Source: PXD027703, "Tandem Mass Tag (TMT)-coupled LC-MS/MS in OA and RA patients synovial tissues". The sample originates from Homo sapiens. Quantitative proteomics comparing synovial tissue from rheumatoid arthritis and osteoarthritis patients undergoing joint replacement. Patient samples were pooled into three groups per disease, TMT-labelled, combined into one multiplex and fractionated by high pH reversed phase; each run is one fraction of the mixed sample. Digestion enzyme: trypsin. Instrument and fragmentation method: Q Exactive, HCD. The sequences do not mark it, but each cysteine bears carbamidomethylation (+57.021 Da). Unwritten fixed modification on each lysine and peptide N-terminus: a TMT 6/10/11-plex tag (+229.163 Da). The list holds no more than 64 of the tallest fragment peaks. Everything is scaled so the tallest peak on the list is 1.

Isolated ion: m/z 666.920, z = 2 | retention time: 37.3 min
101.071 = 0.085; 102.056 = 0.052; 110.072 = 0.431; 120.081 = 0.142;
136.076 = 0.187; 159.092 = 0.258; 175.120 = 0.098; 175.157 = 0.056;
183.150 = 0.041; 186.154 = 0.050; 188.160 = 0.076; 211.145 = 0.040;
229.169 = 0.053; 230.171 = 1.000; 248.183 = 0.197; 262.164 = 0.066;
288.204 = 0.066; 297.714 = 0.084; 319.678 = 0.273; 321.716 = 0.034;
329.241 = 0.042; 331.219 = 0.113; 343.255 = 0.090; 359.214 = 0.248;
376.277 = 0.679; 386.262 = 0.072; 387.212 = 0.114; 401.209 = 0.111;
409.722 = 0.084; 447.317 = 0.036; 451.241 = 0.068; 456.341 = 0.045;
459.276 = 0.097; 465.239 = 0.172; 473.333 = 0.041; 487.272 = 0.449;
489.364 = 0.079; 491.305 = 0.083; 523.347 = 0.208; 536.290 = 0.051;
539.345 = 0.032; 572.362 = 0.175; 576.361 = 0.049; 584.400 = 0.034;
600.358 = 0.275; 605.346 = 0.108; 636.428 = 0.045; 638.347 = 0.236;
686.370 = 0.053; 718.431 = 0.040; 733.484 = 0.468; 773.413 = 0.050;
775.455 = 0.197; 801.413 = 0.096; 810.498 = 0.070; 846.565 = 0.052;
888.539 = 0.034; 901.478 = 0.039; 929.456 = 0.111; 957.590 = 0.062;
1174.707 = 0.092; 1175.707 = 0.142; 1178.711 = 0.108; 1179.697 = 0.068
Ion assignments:
y1 +K: 376.277
y2 +F: 523.347
y3 +I: 636.428
y4 +P: 733.484
y5 +L: 846.565
b1 +E: 359.214
b2 +Q: 487.272
b3 +L: 600.358
b5 +PI: 810.498
y6-17: 957.590
a1: 331.219
a2: 459.276
a3: 572.362
Q immonium: 101.071
E immonium: 102.056
F immonium: 120.081
whole tag: 230.171
Interpretation: EQLPIFK
Reliability: secure, 99%
Other contenders: -
Modified residues: only the fixed ones; Formula: C58[13C]8H107N11[15N]2O15; Calculated mass: 1331.8219 Da; Matched intensity: 48%; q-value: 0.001; Protein: Transcription factor A, mitochondrial (TFAM, Q00059); Position in protein: 63-69; Protein's organism: Homo sapiens; Measured neutral mass: 1331.825 Da